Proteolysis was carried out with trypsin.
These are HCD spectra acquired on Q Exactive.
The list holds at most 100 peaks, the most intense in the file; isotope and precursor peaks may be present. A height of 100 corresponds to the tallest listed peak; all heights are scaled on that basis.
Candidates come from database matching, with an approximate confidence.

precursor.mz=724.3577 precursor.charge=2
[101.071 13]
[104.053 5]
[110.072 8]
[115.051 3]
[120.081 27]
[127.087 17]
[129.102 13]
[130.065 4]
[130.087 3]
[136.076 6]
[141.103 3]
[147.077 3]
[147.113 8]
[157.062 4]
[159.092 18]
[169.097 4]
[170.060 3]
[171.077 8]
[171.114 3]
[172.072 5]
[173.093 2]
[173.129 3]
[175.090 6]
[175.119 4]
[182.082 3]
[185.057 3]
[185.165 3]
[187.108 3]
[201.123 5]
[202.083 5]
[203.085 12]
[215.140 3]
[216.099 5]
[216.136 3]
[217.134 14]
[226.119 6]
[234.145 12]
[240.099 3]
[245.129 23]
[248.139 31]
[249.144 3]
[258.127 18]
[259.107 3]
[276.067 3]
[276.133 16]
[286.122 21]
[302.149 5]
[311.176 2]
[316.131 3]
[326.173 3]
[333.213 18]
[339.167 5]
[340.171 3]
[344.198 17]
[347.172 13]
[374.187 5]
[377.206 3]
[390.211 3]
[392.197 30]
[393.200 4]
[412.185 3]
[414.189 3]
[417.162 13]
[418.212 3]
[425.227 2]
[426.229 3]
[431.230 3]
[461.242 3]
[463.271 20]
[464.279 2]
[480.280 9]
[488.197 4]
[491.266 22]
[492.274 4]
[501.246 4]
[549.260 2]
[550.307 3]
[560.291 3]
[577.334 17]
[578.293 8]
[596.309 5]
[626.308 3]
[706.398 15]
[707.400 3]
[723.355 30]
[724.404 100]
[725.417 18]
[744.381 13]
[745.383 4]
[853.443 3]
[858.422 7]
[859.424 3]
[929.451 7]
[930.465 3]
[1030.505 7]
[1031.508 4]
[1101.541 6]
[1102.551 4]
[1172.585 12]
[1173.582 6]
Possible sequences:
#1 [Carbamidomethyl]-AFAATANPWASQR, 65%
#2 another sequence or form, 35%
Neutral mass: 1446.701 Da
Peak annotations: 101.071 -> a(1)+ | 120.081 -> immonium F | 159.092 -> immonium W | 175.119 -> y(1)+ | 248.139 -> a(2)+ | 249.144 -> a(2)+ 13C | 258.127 -> b(2)-H2O+ | 276.133 -> b(2)+ | 347.172 -> b(3)+ | 390.211 -> y(3)+ | 418.212 -> b(4)+ | 461.242 -> y(4)+ | 501.246 -> b(5)-H2O+ | 744.381 -> y(6)+ | 745.383 -> y(6)+ 13C | 858.422 -> y(7)+ | 859.424 -> y(7)+ 13C | 929.451 -> y(8)+ | 1030.505 -> y(9)+ | 1031.508 -> y(9)+ 13C | 1101.541 -> y(10)+ | 1102.551 -> y(10)+ 13C | 1172.585 -> y(11)+ | 1173.582 -> y(11)+ 13C